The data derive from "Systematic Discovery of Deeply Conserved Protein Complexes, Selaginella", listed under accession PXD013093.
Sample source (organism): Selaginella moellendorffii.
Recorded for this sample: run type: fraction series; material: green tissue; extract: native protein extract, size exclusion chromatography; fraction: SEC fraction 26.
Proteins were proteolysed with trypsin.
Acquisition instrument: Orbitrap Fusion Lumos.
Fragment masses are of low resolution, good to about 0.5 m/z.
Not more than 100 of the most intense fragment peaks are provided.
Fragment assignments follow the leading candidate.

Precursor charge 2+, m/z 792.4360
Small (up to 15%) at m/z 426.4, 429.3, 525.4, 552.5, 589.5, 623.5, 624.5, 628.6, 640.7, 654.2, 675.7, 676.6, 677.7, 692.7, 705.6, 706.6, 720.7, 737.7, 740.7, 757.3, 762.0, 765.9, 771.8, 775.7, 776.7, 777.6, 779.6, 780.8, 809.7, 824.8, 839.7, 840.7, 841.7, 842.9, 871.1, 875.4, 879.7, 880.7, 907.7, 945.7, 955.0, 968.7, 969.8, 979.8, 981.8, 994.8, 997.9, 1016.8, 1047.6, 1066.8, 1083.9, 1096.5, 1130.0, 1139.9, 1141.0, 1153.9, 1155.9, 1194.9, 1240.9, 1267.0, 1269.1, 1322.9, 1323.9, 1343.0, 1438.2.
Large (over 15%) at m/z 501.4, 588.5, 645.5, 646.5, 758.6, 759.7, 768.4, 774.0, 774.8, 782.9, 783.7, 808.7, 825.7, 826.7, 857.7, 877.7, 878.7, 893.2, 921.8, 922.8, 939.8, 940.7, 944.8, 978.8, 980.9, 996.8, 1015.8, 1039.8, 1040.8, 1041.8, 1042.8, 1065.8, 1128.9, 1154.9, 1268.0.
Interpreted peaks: y5 at 501.4; b5-NH3 at 552.5; y6 at 588.5; y6 iso1 at 589.5; b6-NH3 at 623.5; b6 at 640.7; y7 at 645.5; y7 iso1 at 646.5; y8-H2O at 740.7; y8 at 758.6; y8 iso1 at 759.7; parent-H2O²⁺ at 783.7; b8-H2O at 808.7; b8-H2O iso1 at 809.7; b8 at 826.7; y9-H2O at 839.7; y9 at 857.7; b9-H2O at 921.8; b9 at 939.8; b9 iso1 at 940.7; y10 at 944.8; y10 iso1 at 945.7; b10-H2O at 978.8; b10 at 996.8; b10 iso1 at 997.9; y11 at 1015.8; y11 iso1 at 1016.8; b11-H2O at 1065.8; b11 at 1083.9; y12 at 1128.9; y12 iso1 at 1130.0; y14 at 1343.0
Best candidate: QLDVLASVLGSPDAAK
Probability: 0.99
Could also be: -
Chemical formula: C69H118N18O24
Matched intensity: 45%
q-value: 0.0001
Protein: Inhibitor I9 domain-containing protein (SELMODRAFT_229512, D8T2H6)
Location: 33-48
Neutral mass: 1582.857 Da
Order taken from the database: Q1-L2, D3-V4, P12-K16